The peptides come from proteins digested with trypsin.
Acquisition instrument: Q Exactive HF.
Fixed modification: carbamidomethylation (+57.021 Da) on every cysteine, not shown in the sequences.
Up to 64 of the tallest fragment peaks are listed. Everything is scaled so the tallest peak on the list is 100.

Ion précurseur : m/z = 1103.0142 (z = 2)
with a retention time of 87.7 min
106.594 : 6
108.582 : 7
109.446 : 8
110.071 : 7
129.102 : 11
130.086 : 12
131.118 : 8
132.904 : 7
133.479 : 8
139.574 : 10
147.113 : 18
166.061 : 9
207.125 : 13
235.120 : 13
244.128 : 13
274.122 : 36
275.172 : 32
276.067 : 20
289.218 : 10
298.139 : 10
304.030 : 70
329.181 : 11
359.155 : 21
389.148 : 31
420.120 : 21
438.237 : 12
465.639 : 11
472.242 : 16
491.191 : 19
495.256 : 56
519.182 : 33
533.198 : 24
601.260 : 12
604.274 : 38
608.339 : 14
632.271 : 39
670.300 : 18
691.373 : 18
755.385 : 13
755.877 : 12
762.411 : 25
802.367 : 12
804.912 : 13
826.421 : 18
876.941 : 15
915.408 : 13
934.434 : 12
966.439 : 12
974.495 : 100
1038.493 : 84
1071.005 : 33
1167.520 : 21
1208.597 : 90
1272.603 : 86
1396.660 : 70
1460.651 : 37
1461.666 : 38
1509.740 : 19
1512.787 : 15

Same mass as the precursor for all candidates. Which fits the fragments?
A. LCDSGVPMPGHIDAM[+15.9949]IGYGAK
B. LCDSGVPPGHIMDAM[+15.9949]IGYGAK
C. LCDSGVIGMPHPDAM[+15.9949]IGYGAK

The peptide is LCDSGVIGMPHPDAM[+15.9949]IGYGAK (C).

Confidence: 0.99
What each peak is: 974.495 is y10-CH4SO, 1272.603 is y12, 1038.493 is y10, 1396.660 is y14-CH4SO, 495.256 is y5, 632.271 is b6, 604.274 is a6, 1461.666 is y14+i, 1460.651 is y14, 274.122 is b2, 1071.005 is prec-CH4SO^2, 275.172 is y3, 389.148 is b3, 762.411 is y8-CH4SO, 533.198 is b5, 420.120 is CDSG internal, 359.155 is DSGV internal, 1167.520 is b11, 826.421 is y8, 147.113 is y1, 691.373 is y7-CH4SO, 608.339 is y6, 244.128 is SGV internal, 755.385 is y7, 915.408 is b9-H2O, 130.086 is y1-NH3, 438.237 is y4, 966.439 is y19^2, 802.367 is b8, 129.102 is y1-H2O, 110.071 is imm(H)